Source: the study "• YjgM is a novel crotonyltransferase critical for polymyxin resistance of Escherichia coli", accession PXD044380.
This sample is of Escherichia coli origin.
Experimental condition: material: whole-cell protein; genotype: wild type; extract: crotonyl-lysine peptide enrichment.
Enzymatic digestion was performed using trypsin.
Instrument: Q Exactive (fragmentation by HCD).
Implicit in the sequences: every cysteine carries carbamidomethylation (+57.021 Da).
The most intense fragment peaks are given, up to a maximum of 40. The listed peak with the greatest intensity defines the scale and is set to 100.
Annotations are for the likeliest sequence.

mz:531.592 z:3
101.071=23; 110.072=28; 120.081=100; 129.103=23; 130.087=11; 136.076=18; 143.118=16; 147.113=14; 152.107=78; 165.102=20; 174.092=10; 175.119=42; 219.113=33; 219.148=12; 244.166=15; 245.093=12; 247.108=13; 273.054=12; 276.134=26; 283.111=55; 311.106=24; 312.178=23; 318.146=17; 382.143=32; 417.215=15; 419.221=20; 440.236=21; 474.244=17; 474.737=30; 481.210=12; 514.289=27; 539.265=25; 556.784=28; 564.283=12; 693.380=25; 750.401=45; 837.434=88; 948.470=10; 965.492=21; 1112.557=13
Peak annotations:
m/z 175.119: y1 +R
m/z 312.178: y2 +H
m/z 440.236: y3 +Q
m/z 693.380: y5 +GK[+68.0262]
m/z 750.401: y6 +G
m/z 837.434: y7 +S
m/z 419.221: y7(2+)
m/z 965.492: y8 +Q
m/z 1112.557: y9 +F
m/z 556.784: y9(2+)
m/z 311.106: b2 +M[+15.9949]Y
m/z 382.143: b3 +A
m/z 481.210: b4 +V
m/z 948.470: y8-NH3
m/z 474.244: y8-H2O(2+)
m/z 474.737: y8-NH3(2+)
m/z 247.108: b2-CH4SO
m/z 318.146: b3-CH4SO
m/z 417.215: b4-CH4SO
m/z 564.283: b5-CH4SO
m/z 283.111: a2
m/z 276.134: int. FQ
m/z 101.071: immonium Q
m/z 110.072: immonium H
m/z 120.081: immonium F
m/z 136.076: immonium Y
Peptide matches: {"M[+15.9949]YAVFQSGGK[+68.0262]QHR": "99%"}
Modifications: oxidation on M1 and crotonylation on K10 | Formula: C70H105N21O20S | Monoisotopic mass: 1591.7565 Da | Cleavages seen: 10 of 12 | Taxon: Escherichia coli